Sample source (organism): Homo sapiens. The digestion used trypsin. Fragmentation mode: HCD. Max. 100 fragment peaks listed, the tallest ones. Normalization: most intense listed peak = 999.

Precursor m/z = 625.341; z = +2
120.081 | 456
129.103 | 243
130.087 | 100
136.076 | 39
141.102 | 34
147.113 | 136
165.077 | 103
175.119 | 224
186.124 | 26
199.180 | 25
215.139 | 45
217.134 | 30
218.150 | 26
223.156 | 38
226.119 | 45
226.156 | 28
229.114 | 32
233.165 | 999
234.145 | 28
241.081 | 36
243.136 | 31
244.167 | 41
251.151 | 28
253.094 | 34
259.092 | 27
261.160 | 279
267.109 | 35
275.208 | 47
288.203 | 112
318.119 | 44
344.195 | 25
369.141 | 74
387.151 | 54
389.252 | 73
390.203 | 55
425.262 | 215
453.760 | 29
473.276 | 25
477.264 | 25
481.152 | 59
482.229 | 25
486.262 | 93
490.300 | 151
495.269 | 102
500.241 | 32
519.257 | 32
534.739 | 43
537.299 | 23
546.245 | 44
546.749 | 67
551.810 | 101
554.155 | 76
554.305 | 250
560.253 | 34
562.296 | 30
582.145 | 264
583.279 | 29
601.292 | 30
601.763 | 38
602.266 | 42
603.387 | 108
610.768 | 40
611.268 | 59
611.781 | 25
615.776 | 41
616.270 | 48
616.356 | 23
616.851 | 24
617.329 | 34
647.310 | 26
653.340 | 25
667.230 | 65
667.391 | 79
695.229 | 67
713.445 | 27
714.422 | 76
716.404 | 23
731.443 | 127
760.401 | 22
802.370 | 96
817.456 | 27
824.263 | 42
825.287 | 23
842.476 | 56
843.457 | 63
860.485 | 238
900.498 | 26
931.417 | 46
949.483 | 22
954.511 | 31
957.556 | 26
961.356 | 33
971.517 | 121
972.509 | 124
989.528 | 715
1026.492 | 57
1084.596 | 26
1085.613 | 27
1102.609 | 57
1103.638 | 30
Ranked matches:
1. FIEEQLTNKK (99%)
Modified residues: none; Formula: C56H92N14O18; Theoretical neutral mass: 1248.6714 Da; Bond coverage: 9 of 9; Protein's organism: Homo sapiens; Observed mass: 1248.667 Da
Peak assignments: a2 (233.165), y8 (989.528), imm F (120.081), b2 (261.160), y1-H2O (129.103), y7 (860.485), y4 (490.300), y1 (147.113), y6 (731.443), y8-NH3 (972.509), y8-H2O (971.517), y5 (603.387), y8^2 (495.269), y9^2 (551.810), y1-NH3 (130.087), y8-H2O^2 (486.262), y6-NH3 (714.422), int(EEQ-H2O) (369.141), y3 (389.252), y7-NH3 (843.457), y9 (1102.609), y7-H2O (842.476), b3 (390.203), int(EEQ) (387.151), y2 (275.208), int(LT) (215.139), int(EE-H2O) (241.081), int(IE) (243.136), int(EE) (259.092), b5 (647.310), y9-H2O (1084.596), int(TNK) (344.195), y4-NH3 (473.276)